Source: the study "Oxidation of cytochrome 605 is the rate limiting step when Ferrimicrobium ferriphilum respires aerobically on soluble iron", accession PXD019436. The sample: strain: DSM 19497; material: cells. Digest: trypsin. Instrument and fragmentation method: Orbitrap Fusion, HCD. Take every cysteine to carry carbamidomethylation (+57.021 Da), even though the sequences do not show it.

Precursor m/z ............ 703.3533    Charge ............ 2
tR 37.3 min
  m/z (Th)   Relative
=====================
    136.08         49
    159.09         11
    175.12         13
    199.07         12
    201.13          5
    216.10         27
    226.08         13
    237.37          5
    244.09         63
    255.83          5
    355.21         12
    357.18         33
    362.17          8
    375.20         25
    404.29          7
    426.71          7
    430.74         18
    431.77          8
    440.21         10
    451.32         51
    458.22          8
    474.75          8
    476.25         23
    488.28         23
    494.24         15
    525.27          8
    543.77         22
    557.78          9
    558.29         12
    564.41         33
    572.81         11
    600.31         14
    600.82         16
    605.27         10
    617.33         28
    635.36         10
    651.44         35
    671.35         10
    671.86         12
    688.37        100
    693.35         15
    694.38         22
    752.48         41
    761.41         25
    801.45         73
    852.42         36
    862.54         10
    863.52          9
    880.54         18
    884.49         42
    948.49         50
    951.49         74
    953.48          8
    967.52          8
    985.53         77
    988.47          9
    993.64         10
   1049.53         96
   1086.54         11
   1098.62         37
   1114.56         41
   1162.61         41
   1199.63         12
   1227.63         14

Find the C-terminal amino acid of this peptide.
The residue is arginine (R).

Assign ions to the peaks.
175.12 y1 +R; 375.20 y3 +AE; 488.28 y4 +I; 617.33 y5 +E; 688.37 y6 +A; 801.45 y7 +I; 948.49 y8 +M[Oxidation]; 474.75 y8++; 1049.53 y9 +T; 525.27 y9++; 1162.61 y10 +L; 244.09 b2 +NE; 357.18 b3 +L; 458.22 b4 +T; 605.27 b5 +M[Oxidation]; 884.49 y8-CH4SO; 985.53 y9-CH4SO; 1098.62 y10-CH4SO; 572.81 y10-H2O++; 226.08 b2-H2O; 440.21 b4-H2O; 967.52 b9-CH4SO; 216.10 a2; 671.35 parent-CH4SO++; 362.17 LTM[Oxidation] internal; 671.86 parent-CH4SO++ isotope

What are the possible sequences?
NELTM[Oxidation]IAEIAER
Reliability: almost certain, 99%
Alternatives: -

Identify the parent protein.
cysteine-S-conjugate beta-lyase (patB, A0A0D8FX10), residues 182 to 193.